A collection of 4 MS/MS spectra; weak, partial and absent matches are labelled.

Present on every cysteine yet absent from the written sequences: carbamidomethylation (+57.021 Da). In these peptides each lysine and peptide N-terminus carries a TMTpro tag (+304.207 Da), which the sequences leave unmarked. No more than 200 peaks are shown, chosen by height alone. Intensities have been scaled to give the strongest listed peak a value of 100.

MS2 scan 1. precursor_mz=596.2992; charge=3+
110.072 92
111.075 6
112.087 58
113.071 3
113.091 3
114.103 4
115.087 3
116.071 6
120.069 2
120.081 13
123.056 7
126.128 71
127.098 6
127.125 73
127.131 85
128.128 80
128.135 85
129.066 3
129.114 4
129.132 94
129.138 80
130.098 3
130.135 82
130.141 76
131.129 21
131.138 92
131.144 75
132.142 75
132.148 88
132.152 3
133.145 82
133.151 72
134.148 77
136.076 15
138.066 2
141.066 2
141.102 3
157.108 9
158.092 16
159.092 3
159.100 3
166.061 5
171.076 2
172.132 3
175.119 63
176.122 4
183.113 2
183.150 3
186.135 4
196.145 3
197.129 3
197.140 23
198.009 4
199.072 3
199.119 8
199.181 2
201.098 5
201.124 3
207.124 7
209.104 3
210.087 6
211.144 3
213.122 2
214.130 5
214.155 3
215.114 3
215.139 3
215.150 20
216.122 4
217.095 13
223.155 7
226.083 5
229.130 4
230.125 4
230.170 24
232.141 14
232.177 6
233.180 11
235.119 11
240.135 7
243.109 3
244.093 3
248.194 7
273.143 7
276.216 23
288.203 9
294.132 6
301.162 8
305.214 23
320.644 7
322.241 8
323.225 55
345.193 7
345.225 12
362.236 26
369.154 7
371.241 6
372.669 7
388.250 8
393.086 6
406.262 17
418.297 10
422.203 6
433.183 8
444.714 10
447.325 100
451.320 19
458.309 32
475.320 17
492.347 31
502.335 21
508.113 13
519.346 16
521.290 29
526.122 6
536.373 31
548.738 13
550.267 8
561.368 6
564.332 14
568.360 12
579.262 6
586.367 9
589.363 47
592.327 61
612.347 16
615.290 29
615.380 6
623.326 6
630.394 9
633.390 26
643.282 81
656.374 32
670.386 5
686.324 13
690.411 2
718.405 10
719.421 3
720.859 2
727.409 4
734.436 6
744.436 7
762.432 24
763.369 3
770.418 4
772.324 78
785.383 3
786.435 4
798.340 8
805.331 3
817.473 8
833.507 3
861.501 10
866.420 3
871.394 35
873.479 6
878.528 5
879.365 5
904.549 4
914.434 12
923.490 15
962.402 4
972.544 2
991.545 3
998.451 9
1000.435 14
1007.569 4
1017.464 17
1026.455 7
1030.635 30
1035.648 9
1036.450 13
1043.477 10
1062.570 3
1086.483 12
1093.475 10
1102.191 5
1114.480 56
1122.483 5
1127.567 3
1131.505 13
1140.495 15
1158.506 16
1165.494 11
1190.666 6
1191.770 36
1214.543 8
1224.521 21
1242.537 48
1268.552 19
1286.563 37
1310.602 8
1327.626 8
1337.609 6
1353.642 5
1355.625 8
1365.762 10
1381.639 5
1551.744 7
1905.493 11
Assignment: no confident match

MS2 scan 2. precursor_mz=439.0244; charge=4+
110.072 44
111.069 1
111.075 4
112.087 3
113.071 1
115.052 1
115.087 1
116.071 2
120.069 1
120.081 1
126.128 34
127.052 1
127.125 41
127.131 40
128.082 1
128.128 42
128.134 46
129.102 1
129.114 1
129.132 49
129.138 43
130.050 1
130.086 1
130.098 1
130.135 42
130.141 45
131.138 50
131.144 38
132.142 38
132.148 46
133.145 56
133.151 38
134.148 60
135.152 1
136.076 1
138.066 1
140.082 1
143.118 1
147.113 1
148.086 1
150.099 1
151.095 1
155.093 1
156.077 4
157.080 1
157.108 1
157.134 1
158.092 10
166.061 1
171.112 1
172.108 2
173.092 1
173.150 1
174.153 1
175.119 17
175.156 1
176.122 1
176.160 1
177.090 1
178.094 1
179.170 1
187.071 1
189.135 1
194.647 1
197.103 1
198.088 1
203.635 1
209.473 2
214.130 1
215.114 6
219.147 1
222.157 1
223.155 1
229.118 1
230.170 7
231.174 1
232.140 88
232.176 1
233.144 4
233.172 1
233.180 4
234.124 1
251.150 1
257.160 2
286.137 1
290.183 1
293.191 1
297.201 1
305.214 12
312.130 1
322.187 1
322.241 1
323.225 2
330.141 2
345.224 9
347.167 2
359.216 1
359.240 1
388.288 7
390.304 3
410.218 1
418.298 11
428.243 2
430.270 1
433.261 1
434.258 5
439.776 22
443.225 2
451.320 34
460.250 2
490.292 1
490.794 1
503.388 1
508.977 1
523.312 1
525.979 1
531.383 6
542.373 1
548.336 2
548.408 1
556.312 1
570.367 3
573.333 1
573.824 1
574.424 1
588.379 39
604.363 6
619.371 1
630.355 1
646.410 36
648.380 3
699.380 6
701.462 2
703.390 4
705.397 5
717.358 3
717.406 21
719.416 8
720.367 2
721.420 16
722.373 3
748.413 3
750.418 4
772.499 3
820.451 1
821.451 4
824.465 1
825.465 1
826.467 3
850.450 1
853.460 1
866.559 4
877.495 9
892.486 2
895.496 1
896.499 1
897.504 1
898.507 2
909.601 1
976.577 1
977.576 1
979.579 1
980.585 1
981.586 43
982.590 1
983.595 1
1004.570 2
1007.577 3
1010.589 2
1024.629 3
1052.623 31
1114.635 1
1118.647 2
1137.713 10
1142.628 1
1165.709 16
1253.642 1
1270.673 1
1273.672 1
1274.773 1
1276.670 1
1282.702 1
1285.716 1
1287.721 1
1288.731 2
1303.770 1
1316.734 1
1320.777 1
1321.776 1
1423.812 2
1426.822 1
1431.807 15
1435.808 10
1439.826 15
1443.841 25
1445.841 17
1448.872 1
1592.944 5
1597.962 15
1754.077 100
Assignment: EKDALHK
Confidence: 95%
Chemical formula: C60[13C]21H136N14[15N]6O21 | Matched intensity: 60% | Backbone bonds with an ion: 6 of 6 | Protein: CAP-Gly domain-containing linker protein 1 isoform X1 (CLIP1, A0A9F5INY3) | Protein's organism: Python bivittatus
Identified fragments: 110.072 [imm H], 111.075 [imm H isotope], 126.128 [tag reporter], 127.125 [tag reporter], 127.131 [tag reporter], 128.128 [tag reporter], 128.134 [tag reporter], 129.132 [tag reporter], 129.138 [tag reporter], 130.135 [tag reporter], 130.141 [tag reporter], 131.138 [tag reporter], 131.144 [tag reporter], 132.142 [tag reporter], 132.148 [tag reporter], 133.145 [tag reporter], 133.151 [tag reporter], 134.148 [tag reporter], 135.152 [tag reporter], 305.214 [whole tag], 322.187 [internal ALH], 434.258 [b1], 451.320 [y1], 570.367 [y2-H2O], 588.379 [y2], 619.371 [internal KDA], 701.462 [y3], 772.499 [y4], 866.559 [b2], 981.586 [b3], 982.590 [b3 isotope], 1024.629 [a4], 1052.623 [b4], 1137.713 [a5], 1165.709 [b5]

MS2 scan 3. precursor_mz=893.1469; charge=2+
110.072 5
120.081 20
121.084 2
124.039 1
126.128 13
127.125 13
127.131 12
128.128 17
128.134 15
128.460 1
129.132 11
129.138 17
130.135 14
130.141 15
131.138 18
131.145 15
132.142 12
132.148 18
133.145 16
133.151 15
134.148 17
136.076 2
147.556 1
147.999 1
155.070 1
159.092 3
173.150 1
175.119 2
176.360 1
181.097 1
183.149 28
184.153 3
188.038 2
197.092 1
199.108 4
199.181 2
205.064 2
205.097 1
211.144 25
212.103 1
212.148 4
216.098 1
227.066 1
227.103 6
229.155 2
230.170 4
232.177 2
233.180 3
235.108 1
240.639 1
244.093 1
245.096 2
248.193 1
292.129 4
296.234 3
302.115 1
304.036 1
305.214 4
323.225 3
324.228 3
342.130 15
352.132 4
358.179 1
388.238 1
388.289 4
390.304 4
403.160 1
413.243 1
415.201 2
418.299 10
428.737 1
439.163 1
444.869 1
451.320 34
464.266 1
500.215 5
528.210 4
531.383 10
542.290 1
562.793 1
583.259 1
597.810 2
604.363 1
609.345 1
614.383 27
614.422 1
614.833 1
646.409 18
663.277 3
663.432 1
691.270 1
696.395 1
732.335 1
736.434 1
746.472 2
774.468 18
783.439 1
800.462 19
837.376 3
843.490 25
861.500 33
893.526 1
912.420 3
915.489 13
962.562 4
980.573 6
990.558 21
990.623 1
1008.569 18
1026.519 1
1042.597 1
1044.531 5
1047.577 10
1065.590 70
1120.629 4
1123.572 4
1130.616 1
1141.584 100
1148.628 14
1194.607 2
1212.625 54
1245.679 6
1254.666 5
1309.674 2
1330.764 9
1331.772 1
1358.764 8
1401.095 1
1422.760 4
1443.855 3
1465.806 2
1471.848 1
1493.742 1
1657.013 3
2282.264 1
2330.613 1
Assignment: no reliable match

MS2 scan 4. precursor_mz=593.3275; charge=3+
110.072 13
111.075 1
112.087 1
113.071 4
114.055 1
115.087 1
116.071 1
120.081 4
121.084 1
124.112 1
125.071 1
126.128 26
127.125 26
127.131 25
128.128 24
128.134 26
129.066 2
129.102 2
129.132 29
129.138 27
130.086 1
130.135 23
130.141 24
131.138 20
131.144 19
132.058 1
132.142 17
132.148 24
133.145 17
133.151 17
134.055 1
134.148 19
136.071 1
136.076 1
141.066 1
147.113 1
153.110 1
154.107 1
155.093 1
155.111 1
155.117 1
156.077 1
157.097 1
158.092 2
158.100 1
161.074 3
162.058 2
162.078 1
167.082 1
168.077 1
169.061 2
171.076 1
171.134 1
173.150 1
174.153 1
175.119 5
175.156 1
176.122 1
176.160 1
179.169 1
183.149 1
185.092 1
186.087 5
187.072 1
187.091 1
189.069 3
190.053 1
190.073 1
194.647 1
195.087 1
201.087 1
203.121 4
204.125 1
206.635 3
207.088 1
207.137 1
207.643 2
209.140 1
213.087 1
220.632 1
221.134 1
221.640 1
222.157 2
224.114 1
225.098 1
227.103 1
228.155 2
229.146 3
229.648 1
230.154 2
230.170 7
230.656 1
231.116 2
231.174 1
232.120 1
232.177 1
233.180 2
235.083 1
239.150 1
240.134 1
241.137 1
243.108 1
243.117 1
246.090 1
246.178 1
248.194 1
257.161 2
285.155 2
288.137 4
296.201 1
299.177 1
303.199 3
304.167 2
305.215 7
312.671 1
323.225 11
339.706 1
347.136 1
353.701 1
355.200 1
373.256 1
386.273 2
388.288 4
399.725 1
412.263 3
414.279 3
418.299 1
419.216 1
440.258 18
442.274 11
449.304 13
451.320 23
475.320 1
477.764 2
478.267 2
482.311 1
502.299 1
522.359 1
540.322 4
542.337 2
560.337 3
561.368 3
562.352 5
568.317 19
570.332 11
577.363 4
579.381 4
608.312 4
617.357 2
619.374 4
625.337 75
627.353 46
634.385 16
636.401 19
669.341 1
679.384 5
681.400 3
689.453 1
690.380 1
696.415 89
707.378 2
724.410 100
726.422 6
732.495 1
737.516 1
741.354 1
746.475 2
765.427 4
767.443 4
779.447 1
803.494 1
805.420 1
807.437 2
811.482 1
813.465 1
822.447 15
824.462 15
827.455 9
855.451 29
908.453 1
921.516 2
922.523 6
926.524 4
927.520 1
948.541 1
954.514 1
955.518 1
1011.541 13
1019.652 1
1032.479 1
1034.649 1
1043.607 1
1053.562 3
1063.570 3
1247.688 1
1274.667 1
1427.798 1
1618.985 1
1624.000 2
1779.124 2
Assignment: unidentified

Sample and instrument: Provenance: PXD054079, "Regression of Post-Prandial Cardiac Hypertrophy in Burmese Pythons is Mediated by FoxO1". The sample comes from Python bivittatus. Proteins were digested with trypsin. The mass spectrometer used for acquisition was Q Exactive HF-X. The peak lists were processed by MaxQuant, which moves fragments of known charge to their 1+ m/z.